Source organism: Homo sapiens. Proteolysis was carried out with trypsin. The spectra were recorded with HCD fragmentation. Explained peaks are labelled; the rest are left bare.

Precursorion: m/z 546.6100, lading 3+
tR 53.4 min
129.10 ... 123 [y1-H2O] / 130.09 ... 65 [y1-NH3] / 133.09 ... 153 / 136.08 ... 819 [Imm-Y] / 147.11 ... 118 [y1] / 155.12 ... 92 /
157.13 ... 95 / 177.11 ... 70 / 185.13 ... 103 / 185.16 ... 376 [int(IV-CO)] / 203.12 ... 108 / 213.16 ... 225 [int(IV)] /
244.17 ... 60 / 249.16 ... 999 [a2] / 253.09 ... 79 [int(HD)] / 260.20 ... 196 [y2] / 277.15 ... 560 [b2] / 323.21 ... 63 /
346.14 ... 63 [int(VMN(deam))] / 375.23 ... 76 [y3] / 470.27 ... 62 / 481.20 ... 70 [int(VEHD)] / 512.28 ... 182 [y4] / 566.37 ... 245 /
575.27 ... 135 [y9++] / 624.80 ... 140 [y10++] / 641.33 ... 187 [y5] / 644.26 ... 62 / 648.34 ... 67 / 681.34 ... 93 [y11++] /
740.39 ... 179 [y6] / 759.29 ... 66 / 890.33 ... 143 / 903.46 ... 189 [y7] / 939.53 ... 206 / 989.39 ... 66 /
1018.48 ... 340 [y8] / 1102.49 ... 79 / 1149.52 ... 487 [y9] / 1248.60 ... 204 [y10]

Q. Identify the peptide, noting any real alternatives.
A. IYIVMN(deam)YVEHDLK, highly likely

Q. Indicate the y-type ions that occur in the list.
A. y1, y2, y3, y4, y5, y6, y7, y8, y9, y10 and y11.